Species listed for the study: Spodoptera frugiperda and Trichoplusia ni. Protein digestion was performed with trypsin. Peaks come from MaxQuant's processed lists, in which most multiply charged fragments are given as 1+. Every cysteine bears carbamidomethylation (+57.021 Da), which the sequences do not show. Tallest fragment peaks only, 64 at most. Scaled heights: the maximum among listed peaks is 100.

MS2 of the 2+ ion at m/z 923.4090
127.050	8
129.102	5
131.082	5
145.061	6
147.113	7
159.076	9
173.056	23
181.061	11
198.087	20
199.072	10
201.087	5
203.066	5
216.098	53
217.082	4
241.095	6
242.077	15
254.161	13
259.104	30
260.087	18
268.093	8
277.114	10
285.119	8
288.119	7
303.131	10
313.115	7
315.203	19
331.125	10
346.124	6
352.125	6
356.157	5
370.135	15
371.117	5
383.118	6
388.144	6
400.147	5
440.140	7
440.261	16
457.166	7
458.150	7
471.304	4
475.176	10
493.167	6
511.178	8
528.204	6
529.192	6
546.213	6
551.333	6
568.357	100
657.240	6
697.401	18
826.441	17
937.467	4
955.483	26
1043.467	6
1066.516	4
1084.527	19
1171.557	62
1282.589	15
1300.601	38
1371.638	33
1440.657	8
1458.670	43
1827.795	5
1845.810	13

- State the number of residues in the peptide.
  17 residues.

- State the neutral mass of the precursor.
  1844.803 Da, obtained as 2 × (m/z − 1.00728).

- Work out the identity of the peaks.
  147.113 [y1 +K]; 315.203 [y3 +PA]; 471.304 [y4 +R]; 568.357 [y5 +P]; 697.401 [y6 +E]; 826.441 [y7 +E]; 955.483 [y8 +E]; 1084.527 [y9 +E]; 1171.557 [y10 +S]; 1300.601 [y11 +E]; 1371.638 [y12 +A]; 1458.670 [y13 +S]; 173.056 [b2 +GD]; 260.087 [b3 +S]; 388.144 [b4 +Q]; 475.176 [b5 +S]; 546.213 [b6 +A]; 129.102 [y1-H2O]; 551.333 [y5-NH3]; 937.467 [y8-H2O]; 1066.516 [y9-H2O]; 1282.589 [y11-H2O]; 1440.657 [y13-H2O]; 242.077 [b3-H2O]; 370.135 [b4-H2O]; 371.117 [b4-NH3]; 457.166 [b5-H2O]; 458.150 [b5-NH3]; 528.204 [b6-H2O]; 529.192 [b6-NH3]; 145.061 [a2]; 1845.810 [precursor]; 131.082 [internal SA-CO]; 159.076 [internal SA]; 198.087 [internal SQ-H2O]; 199.072 [internal ES-H2O]; 201.087 [internal AE]; 203.066 [internal DS]; 216.098 [internal SQ]; 217.082 [internal ES]; 254.161 [internal PR]; 285.119 [internal SQS-H2O]; 288.119 [internal SAE]; 303.131 [internal SQS]; 313.115 [internal DSQ-H2O]; 331.125 [internal DSQ]; 346.124 [internal ESE]

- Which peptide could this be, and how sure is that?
  GDSQSAESEEEEPRPAK
Confidence in the match: 0.99
Alternative assignments: nothing close

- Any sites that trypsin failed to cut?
  None were missed.

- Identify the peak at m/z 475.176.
  m/z 475.176 is identified as b5, representing the first 5 residues (GDSQS), charge 1+.